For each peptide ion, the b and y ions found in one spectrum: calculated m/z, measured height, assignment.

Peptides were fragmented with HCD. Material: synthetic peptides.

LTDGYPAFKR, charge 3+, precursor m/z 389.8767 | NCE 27
  175.119 : 7% "y1"
  215.139 : 9% "b2"
  225.645 : 1% "y3 2+"
  261.163 : 1% "y4 2+"
  303.214 : 2% "y2"
  309.690 : 55% "y5 2+"
  330.166 : 1% "b3"
  387.187 : 1% "b4"
  391.221 : 5% "y6 2+"
  419.732 : 11% "y7 2+"
  450.282 : 7% "y3"
  477.246 : 17% "y8 2+"
  521.319 : 10% "y4"
  527.769 : 14% "y9 2+"
  550.251 : 1% "b5"
  618.372 : 100% "y5"
  781.436 : 2% "y6"
  838.457 : 8% "y7"
  953.484 : 2% "y8"

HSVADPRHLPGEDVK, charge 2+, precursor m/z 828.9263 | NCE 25
  225.098 : 4% "b2"
  246.181 : 5% "y2"
  510.231 : 100% "b5"
  574.315 : 12% "y10 2+"
  644.325 : 16% "y6"
  706.339 : 28% "b13 2+"
  755.873 : 15% "b14 2+"
  1013.528 : 14% "b9"
  1147.622 : 78% "y10"

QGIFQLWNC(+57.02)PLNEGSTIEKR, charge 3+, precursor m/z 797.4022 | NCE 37
  175.119 : 54% "y1"
  186.087 : 50% "b2"
  299.171 : 69% "b3"
  303.214 : 67% "y2"
  323.698 : 2% "y5 2+"
  395.725 : 6% "y7 2+"
  432.257 : 25% "y3"
  446.240 : 20% "b4"
  460.246 : 5% "y8 2+"
  517.267 : 8% "y9 2+"
  545.341 : 16% "y4"
  573.809 : 3% "y10 2+"
  574.298 : 9% "b5"
  622.336 : 24% "y11 2+"
  646.388 : 21% "y5"
  687.382 : 13% "b6"
  702.351 : 19% "y12 2+"
  733.420 : 19% "y6"
  759.372 : 5% "y13 2+"
  790.442 : 100% "y7"
  852.412 : 6% "y14 2+"
  873.462 : 6% "b7"
  908.954 : 4% "y15 2+"
  919.484 : 46% "y8"
  987.505 : 4% "b8"
  1033.527 : 90% "y9"
  1046.518 : 2% "y17 2+"
  1146.611 : 20% "y10"
  1243.664 : 100% "y11"
  1403.695 : 16% "y12"
  1517.738 : 15% "y13"
  1703.817 : 5% "y14"
  1816.901 : 2% "y15"

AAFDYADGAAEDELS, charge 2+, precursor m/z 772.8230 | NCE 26
  106.050 : 15% "y1"
  143.081 : 15% "b2"
  219.134 : 65% "y2"
  290.150 : 11% "b3"
  405.177 : 37% "b4"
  463.203 : 9% "y4"
  568.240 : 42% "b5"
  592.246 : 7% "y5"
  639.277 : 40% "b6"
  663.283 : 18% "y6"
  754.304 : 12% "b7"
  791.342 : 9% "y8"
  811.326 : 20% "b8"
  882.363 : 71% "b9"
  906.369 : 8% "y9"
  953.400 : 37% "b10"
  977.406 : 11% "y10"
  1082.443 : 25% "b11"
  1197.469 : 43% "b12"
  1255.496 : 8% "y12"
  1326.512 : 100% "b13"

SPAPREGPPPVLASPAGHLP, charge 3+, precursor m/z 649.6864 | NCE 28
  116.071 : 12% "y1"
  185.092 : 22% "b2"
  229.155 : 14% "y2"
  256.129 : 14% "b3"
  296.166 : 18% "y6 2+"
  339.682 : 11% "y7 2+"
  353.182 : 5% "b4"
  366.214 : 3% "y3"
  396.704 : 43% "b8 2+"
  423.235 : 5% "y4"
  431.743 : 4% "y9 2+"
  445.230 : 100% "b9 2+"
  493.756 : 63% "b10 2+"
  529.803 : 15% "y11 2+"
  543.291 : 71% "b11 2+"
  578.330 : 5% "y12 2+"
  591.325 : 52% "y6"
  599.833 : 46% "b12 2+"
  635.351 : 32% "b13 2+"
  638.326 : 5% "b6"
  678.357 : 38% "y7"
  678.867 : 7% "b14 2+"
  695.347 : 19% "b7"
  749.394 : 32% "y8"
  792.400 : 17% "b8"
  846.465 : 15% "y17 2+"
  862.478 : 20% "y9"
  881.984 : 6% "y18 2+"
  889.453 : 7% "b9"
  961.547 : 6% "y10"
  986.505 : 4% "b10"
  1058.599 : 15% "y11"
  1085.574 : 37% "b11"
  1198.658 : 4% "b12"

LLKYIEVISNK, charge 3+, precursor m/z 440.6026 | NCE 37
  131.081 : 1% "y2 2+"
  147.113 : 31% "y1"
  227.175 : 9% "b2"
  231.140 : 2% "y4 2+"
  261.156 : 43% "y2"
  280.674 : 1% "y5 2+"
  348.188 : 100% "y3"
  355.270 : 6% "b3"
  461.272 : 44% "y4"
  518.334 : 21% "b4"
  560.340 : 15% "y5"
  631.418 : 5% "b5"
  689.383 : 6% "y6"
  760.460 : 4% "b6"
  802.467 : 4% "y7"
  859.529 : 1% "b7"
  965.530 : 3% "y8"

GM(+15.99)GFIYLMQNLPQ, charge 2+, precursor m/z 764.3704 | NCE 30
  147.076 : 14% "y1"
  205.064 : 2% "b2"
  244.129 : 100% "y2"
  357.213 : 4% "y3"
  409.154 : 3% "b4"
  522.238 : 4% "b5"
  685.301 : 3% "b6"
  798.385 : 4% "b7"
  929.426 : 2% "b8"
  1171.527 : 3% "b10"
  1284.612 : 2% "b11"

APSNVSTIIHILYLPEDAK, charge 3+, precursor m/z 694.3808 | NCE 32
  147.113 : 13% "y1"
  169.097 : 24% "b2"
  218.150 : 40% "y2"
  256.129 : 9% "b3"
  333.177 : 15% "y3"
  370.172 : 11% "b4"
  462.219 : 3% "y4"
  469.241 : 12% "b5"
  510.777 : 39% "b10 2+"
  556.273 : 2% "b6"
  559.272 : 100% "y5"
  567.319 : 14% "b11 2+"
  599.827 : 17% "y10 2+"
  623.861 : 7% "b12 2+"
  656.369 : 5% "y11 2+"
  657.320 : 2% "b7"
  672.356 : 26% "y6"
  705.393 : 3% "b13 2+"
  712.911 : 2% "y12 2+"
  763.435 : 6% "y13 2+"
  770.404 : 7% "b8"
  806.951 : 27% "y14 2+"
  835.420 : 38% "y7"
  856.485 : 9% "y15 2+"
  883.488 : 12% "b9"
  913.507 : 9% "y16 2+"
  932.496 : 1% "b17 2+"
  948.504 : 62% "y8"
  957.023 : 24% "y17 2+"
  1005.549 : 2% "y18 2+"
  1020.547 : 4% "b10"
  1061.588 : 31% "y9"
  1133.631 : 1% "b11"
  1198.647 : 22% "y10"
  1246.715 : 1% "b12"
  1311.731 : 8% "y11"
  1409.779 : 1% "b13"
  1424.815 : 2% "y12"
  1525.862 : 1% "y13"
  1612.895 : 2% "y14"

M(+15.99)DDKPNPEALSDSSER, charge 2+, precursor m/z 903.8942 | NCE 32
  175.119 : 7% "y1"
  263.070 : 16% "b2"
  304.162 : 1% "y2"
  378.097 : 21% "b3"
  391.194 : 1% "y3"
  478.226 : 24% "y4"
  506.192 : 7% "b4"
  545.754 : 4% "y10 2+"
  593.253 : 3% "y5"
  603.244 : 2% "b5"
  651.302 : 6% "y12 2+"
  680.285 : 12% "y6"
  715.350 : 16% "y13 2+"
  717.287 : 6% "b6"
  772.863 : 19% "y14 2+"
  793.369 : 9% "y7"
  814.340 : 1% "b7"
  830.376 : 2% "y15 2+"
  864.406 : 14% "y8"
  943.383 : 2% "b8"
  993.448 : 4% "y9"
  1014.420 : 2% "b9"
  1090.501 : 47% "y10"
  1127.504 : 2% "b10"
  1204.544 : 10% "y11"
  1301.597 : 100% "y12"
  1329.563 : 3% "b12"
  1429.692 : 2% "y13"

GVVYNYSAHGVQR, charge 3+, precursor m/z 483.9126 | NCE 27
  157.097 : 28% "b2"
  175.119 : 11% "y1"
  256.166 : 13% "b3"
  298.667 : 2% "y5 2+"
  303.178 : 4% "y2"
  334.185 : 2% "y6 2+"
  377.701 : 7% "y7 2+"
  459.233 : 16% "y8 2+"
  516.255 : 60% "y9 2+"
  533.272 : 4% "b5"
  574.280 : 5% "b11 2+"
  596.326 : 15% "y5"
  597.786 : 100% "y10 2+"
  638.309 : 6% "b12 2+"
  647.320 : 86% "y11 2+"
  667.363 : 9% "y6"
  754.395 : 15% "y7"
  917.459 : 9% "y8"
  1031.502 : 4% "y9"

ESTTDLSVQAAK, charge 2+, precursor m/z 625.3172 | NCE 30
  147.113 : 13% "y1"
  217.082 : 17% "b2"
  218.150 : 13% "y2"
  289.187 : 24% "y3"
  318.130 : 9% "b3"
  417.246 : 29% "y4"
  466.756 : 2% "y9 2+"
  516.314 : 24% "y5"
  603.346 : 100% "y6"
  716.430 : 64% "y7"
  831.457 : 80% "y8"
  932.505 : 51% "y9"
  1033.552 : 25% "y10"
  1120.584 : 4% "y11"

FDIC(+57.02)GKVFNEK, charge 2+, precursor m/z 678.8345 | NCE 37
  147.113 : 28% "y1"
  263.103 : 100% "b2"
  276.155 : 20% "y2"
  376.187 : 13% "b3"
  382.719 : 1% "y6 2+"
  390.198 : 34% "y3"
  411.229 : 2% "y7 2+"
  491.245 : 43% "y8 2+"
  536.217 : 3% "b4"
  537.267 : 60% "y4"
  547.787 : 10% "y9 2+"
  605.300 : 7% "y10 2+"
  636.335 : 34% "y5"
  721.334 : 4% "b6"
  764.430 : 9% "y6"
  820.402 : 8% "b7"
  821.452 : 45% "y7"
  967.471 : 2% "b8"
  981.482 : 40% "y8"
  1081.514 : 1% "b9"
  1094.566 : 7% "y9"
  1209.593 : 4% "y10"

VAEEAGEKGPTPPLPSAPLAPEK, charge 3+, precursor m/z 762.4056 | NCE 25
  147.113 : 1% "y1"
  171.113 : 19% "b2"
  276.155 : 1% "y2"
  300.155 : 11% "b3"
  327.695 : 1% "y6 2+"
  363.213 : 1% "y7 2+"
  373.208 : 14% "y3"
  429.198 : 9% "b4"
  436.211 : 1% "b9 2+"
  444.245 : 2% "y4"
  455.256 : 63% "y9 2+"
  484.738 : 1% "b10 2+"
  500.235 : 9% "b5"
  511.798 : 1% "y10 2+"
  535.262 : 2% "b11 2+"
  557.257 : 2% "b6"
  557.329 : 1% "y5"
  560.324 : 1% "y11 2+"
  583.788 : 7% "b12 2+"
  608.850 : 100% "y12 2+"
  632.314 : 10% "b13 2+"
  654.382 : 11% "y6"
  659.374 : 1% "y13 2+"
  686.299 : 4% "b7"
  688.856 : 8% "b14 2+"
  707.901 : 1% "y14 2+"
  725.419 : 3% "y7"
  736.411 : 2% "y15 2+"
  737.383 : 1% "b15 2+"
  780.899 : 1% "b16 2+"
  800.459 : 3% "y16 2+"
  812.451 : 4% "y8"
  814.394 : 1% "b8"
  816.417 : 1% "b17 2+"
  864.980 : 2% "y17 2+"
  871.416 : 2% "b9"
  893.491 : 15% "y18 2+"
  909.504 : 48% "y9"
  921.486 : 1% "b19 2+"
  929.009 : 10% "y19 2+"
  957.004 : 1% "b20 2+"
  968.468 : 1% "b10"
  993.531 : 7% "y20 2+"
  1022.588 : 3% "y10"
  1058.052 : 7% "y21 2+"
  1069.516 : 22% "b11"
  1093.571 : 3% "y22 2+"
  1119.641 : 11% "y11"
  1166.569 : 1% "b12"
  1216.694 : 3% "y12"
  1317.741 : 1% "y13"
  1376.706 : 7% "b14"
  1414.794 : 1% "y14"
  1471.816 : 1% "y15"